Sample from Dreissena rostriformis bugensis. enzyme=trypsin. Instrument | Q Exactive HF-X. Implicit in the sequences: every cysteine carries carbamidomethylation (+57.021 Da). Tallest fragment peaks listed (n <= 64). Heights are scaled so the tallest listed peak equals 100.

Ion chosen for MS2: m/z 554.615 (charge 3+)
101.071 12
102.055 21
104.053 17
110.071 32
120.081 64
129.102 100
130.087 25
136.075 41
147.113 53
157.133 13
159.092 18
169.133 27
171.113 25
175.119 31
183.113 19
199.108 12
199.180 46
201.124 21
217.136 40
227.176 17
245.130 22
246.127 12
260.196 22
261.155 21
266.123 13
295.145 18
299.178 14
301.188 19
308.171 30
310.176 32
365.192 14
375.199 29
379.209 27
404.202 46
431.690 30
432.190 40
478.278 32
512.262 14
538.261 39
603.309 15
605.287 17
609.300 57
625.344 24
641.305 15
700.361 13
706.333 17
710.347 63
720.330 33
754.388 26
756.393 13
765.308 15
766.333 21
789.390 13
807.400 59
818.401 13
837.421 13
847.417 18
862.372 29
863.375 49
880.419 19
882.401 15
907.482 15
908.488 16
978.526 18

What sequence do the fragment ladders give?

A neutral mass of 1660.823 Da follows from the precursor at m/z 554.615 with charge 3+.

y series, C-terminal residue first, counted from water plus a proton (19.018):
y1 147.113: +128.095 = K
y(n) 261.155: +114.042 = maybe N, or G + G
y(n) 375.199: +114.044 = N
y(n) 538.261: +163.062 = Y
y(n) 609.300: +71.039 = A
y(n) 710.347: +101.047 = T
y(n) 807.400: +97.053 = P
Last y -> MH+ (whole peptide): 854.43 = an unassigned stretch

b series | from N-terminus | start H+ (1.007):
b2 171.113: +170.106 = a gap that could be A + V, or G + L/I
b3 308.171: +137.058 = H
b4 379.209: +71.038 = A
b5 478.278: +99.069 = V
b6 625.344: +147.066 = F
b7 754.388: +129.044 = E

From b 754.388, y 807.400 and the neutral mass: 101.05 = T

That gives <170.106>HAVFETPTAYN<114.042>K; these steps do not settle the rest.

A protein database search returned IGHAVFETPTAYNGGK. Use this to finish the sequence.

170.106 = IG (calculated 170.106)
114.042 = GG (calculated 114.043)
Its calculated mass is 1660.821 Da, and the precursor gives 1660.823.

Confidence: 99%
Peak annotations: 102.055 is imm(E), 110.071 is imm(H), 120.081 is imm(F), 129.102 is y1-H2O, 130.087 is y1-NH3, 136.075 is imm(Y), 147.113 is y1, 171.113 is b2, 199.108 is int. TP, 261.155 is y3, 266.123 is int. GHA, 308.171 is b3, 365.192 is int. GHAV, 375.199 is y4, 379.209 is b4, 404.202 is y8^2+, 478.278 is b5, 538.261 is y5, 609.300 is y6, 625.344 is b6, 710.347 is y7, 754.388 is b7, 789.390 is y8-H2O, 807.400 is y8, 837.421 is b8-H2O